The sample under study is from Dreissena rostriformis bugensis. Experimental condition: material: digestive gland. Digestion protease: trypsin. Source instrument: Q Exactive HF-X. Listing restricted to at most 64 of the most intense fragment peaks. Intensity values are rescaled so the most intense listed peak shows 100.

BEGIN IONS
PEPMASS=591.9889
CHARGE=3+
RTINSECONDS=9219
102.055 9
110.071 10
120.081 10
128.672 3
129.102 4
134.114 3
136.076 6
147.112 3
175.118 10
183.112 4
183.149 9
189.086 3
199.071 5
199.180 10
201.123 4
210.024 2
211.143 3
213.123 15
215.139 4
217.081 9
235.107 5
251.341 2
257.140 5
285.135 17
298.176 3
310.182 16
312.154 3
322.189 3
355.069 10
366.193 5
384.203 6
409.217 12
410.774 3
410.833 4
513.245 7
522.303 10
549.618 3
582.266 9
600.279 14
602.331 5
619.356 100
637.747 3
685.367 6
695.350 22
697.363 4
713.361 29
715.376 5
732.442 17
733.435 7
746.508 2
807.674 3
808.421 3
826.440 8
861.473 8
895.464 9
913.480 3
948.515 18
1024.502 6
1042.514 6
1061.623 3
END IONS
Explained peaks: 175.118 y1 | 322.189 y2 | 409.217 y3 | 522.303 y4 | 619.356 y5 | 310.182 y5++ | 732.442 y6 | 861.473 y7 | 948.515 y8 | 285.135 b2 | 384.203 b3 | 513.245 b4 | 600.279 b5 | 713.361 b6 | 826.440 b7 | 913.480 b8 | 1042.514 b9 | 602.331 y5-NH3 | 366.193 b3-H2O | 582.266 b5-H2O | 695.350 b6-H2O | 895.464 b8-H2O | 1024.502 b9-H2O | 257.140 a2 | 685.367 a6 | 183.112 int SL-H2O | 183.149 int LP-CO | 189.086 int ES-CO | 199.071 int ES-H2O | 201.123 int SL | 211.143 int LP | 217.081 int ES | 235.107 int SF | 298.176 int PLS | 102.055 immonium E | 110.071 immonium H | 120.081 immonium F
Best candidate: HFVESLLSELPLSFR
Match confidence: 0.99
Modifications: none
Elemental formula: C83H128N20O23
Mass error: -0.7 ppm
Bonds covered: 13 of 14
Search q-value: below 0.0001
Protein match: SAM-dependent MTase RsmB/NOP-type domain-containing protein (DPMN_169396, A0A9D4IC68)
Residues: 48-62
Precursor neutral mass: 1772.945 Da
Order not shown by the fragments: H1-F2